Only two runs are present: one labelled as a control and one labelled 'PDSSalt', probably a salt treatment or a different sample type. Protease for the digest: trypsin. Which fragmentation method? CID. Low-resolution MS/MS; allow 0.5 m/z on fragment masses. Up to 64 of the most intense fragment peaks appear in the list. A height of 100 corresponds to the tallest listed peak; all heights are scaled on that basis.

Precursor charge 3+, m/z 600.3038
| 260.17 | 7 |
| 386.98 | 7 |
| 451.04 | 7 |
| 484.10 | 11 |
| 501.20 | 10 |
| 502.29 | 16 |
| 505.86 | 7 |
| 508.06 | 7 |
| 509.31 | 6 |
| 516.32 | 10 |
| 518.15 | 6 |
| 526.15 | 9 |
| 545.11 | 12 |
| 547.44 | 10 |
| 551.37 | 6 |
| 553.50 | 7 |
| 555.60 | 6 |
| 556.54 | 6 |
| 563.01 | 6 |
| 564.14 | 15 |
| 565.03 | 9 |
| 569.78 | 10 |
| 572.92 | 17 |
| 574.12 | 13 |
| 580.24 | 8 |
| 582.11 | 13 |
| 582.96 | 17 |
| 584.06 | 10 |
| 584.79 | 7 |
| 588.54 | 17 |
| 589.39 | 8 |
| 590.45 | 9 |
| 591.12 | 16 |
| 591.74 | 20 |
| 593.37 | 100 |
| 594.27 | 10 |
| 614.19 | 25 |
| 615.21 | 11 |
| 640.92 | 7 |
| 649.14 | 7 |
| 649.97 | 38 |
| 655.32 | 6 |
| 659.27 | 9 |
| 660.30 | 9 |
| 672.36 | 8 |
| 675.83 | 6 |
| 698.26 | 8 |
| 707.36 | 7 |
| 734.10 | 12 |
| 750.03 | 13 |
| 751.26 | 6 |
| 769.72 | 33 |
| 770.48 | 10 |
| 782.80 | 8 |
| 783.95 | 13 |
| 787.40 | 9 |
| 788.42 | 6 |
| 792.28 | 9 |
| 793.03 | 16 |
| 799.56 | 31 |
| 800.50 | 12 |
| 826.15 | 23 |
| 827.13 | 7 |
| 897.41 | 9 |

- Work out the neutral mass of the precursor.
  Using (m/z − 1.00728) × 3, the mass is 1797.890 Da.

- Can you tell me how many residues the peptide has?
  Number of residues: 17.

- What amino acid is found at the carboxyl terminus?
  R (arginine).

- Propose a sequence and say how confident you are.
  ADAENLPGPFDGLDVLR
Confidence: 99%

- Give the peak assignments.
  {"386.98": "b4", "484.10": "b5-NH3 or y4-H2O", "501.20": "b5", "502.29": "y4", "516.32": "y9++", "545.11": "y10++", "564.14": "b11++", "593.37": "y11++", "614.19": "b6", "649.97": "y12++", "655.32": "y6-NH3", "672.36": "y6", "787.40": "y7"}

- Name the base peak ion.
  The ion y11++ gives the peak at m/z 593.37; it corresponds to the last 11 residues (PGPFDGLDVLR), charge 2+.

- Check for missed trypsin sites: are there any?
  None were missed.